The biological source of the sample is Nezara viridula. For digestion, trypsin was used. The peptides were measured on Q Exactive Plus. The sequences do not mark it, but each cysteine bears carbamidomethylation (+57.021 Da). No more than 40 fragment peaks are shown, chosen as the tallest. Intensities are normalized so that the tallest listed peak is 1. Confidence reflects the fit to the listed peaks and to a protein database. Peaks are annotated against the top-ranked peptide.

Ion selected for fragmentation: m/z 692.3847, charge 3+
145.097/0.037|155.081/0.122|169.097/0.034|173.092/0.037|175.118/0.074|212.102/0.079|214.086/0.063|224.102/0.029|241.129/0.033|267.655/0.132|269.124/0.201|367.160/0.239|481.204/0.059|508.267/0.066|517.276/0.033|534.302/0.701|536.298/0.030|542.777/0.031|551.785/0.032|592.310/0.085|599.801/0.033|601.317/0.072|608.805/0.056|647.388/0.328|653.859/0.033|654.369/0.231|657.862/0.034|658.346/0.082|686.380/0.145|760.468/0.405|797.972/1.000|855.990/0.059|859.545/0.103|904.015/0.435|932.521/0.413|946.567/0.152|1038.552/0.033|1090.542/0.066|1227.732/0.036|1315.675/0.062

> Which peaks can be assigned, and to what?
797.972: y14^2, 534.302: y4, 904.015: y16^2, 932.521: y17^2, 760.468: y6, 647.388: y5, 367.160: internal PGPD, 654.369: y18^3, 269.124: b4, 946.567: y8, 686.380: prec-H2O^3, 267.655: y4^2, 155.081: internal GP, 859.545: y7, 658.346: b14^2, 212.102: b3, 175.118: y1, 1315.675: b14, 481.204: b6, 608.805: b13^2, 1227.732: y11, 169.097: internal PA, 517.276: y4-NH3, 241.129: a4, 599.801: b13-H2O^2

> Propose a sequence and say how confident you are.
GGPGPDPNRPALSVIIPVYR (confidence 99%)